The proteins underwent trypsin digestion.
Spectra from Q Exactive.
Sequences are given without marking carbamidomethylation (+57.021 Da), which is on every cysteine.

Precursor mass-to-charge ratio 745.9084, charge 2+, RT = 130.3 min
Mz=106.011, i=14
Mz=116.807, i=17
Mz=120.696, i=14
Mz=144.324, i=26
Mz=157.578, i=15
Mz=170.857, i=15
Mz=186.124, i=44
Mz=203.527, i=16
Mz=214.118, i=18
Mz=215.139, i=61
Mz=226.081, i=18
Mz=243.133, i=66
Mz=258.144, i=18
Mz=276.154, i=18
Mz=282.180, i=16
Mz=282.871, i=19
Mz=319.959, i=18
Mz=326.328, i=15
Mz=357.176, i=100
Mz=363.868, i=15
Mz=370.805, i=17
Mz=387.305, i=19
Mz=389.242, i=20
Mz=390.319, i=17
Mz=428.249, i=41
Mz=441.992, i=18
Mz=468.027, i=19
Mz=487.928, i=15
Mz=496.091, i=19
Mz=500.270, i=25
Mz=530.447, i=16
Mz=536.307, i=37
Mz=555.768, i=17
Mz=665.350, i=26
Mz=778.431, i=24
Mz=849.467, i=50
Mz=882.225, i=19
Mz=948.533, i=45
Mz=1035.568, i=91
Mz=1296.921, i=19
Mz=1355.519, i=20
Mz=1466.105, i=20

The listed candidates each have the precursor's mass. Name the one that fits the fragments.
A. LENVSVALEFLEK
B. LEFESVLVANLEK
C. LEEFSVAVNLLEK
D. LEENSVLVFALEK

Option: A; peptide: LENVSVALEFLEK.

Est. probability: 99%
Matched peaks: 186.124 [internal-NV-CO], 214.118 [internal-NV], 215.139 [a(2)+], 243.133 [b(2)+], 258.144 [y(2)-H2O+], 276.154 [y(2)+], 357.176 [b(3)+], 389.242 [y(3)+], 536.307 [y(4)+], 665.350 [y(5)+], 778.431 [y(6)+], 849.467 [y(7)+], 948.533 [y(8)+], 1035.568 [y(9)+]